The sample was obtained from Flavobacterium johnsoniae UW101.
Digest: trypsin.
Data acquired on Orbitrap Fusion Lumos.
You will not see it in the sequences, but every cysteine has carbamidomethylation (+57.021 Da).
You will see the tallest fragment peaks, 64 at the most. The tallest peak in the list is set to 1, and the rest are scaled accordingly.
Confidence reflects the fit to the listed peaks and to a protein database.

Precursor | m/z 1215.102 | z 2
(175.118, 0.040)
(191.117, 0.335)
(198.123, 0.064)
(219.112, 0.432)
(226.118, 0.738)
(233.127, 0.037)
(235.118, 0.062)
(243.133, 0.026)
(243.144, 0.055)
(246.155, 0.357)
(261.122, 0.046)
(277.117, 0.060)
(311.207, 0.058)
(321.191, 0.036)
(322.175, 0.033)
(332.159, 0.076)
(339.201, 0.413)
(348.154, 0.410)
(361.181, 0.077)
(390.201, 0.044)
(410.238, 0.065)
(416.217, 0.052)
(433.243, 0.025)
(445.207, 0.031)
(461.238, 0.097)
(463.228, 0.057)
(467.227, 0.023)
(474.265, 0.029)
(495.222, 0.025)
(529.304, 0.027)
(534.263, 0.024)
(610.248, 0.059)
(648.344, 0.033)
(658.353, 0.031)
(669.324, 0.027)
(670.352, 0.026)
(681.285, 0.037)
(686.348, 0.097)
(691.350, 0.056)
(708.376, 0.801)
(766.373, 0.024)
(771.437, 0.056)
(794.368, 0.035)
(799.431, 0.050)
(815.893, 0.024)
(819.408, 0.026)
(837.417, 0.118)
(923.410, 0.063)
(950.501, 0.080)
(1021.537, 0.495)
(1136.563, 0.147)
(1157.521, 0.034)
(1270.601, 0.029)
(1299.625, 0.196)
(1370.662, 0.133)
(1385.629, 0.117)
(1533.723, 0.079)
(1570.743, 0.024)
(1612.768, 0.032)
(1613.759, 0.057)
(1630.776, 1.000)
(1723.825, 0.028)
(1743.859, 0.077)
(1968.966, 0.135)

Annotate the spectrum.
175.12 y1 +R | 246.16 y2 +A | 361.18 y3 +D | 474.27 y4 +I | 708.38 y6 +PH | 837.42 y7 +E | 950.50 y8 +L | 1021.54 y9 +A | 1136.56 y10 +D | 1299.63 y11 +Y | 1370.66 y12 +A | 1533.72 y13 +Y | 1630.78 y14 +P | 815.89 y14^2 | 1743.86 y15 +L | 1968.97 y17 +PQ | 219.11 b2 +AF | 348.15 b3 +E | 461.24 b4 +L | 686.35 b6 +PQ | 799.43 b7 +L | 691.35 y6-NH3 | 819.41 y7-H2O | 1612.77 y14-H2O | 1613.76 y14-NH3 | 669.32 b6-NH3 | 191.12 a2 | 433.24 a4 | 658.35 a6 | 771.44 a7 | 198.12 internal-PQ-CO | 226.12 internal-PQ | 233.13 internal-PY-CO | 235.12 internal-PH | 243.13 internal-EL | 261.12 internal-PY | 277.12 internal-FE | 332.16 internal-PYA | 339.20 internal-LPQ | 390.20 internal-FEL | 463.23 internal-PHID | 495.22 internal-PYAY | 534.26 internal-PHIDA | 610.25 internal-PYAYD | 670.35 internal-PQLPYA | 681.29 internal-PYAYDA

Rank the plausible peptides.
AFELPQLPYAYDALEPHIDAR
P(correct): 0.99

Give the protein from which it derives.
Superoxide dismutase (Fjoh_1129, A5FKV6), residues 2 to 22.

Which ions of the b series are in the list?
b2, b3, b4, b6 and b7.

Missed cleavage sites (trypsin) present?
There are none.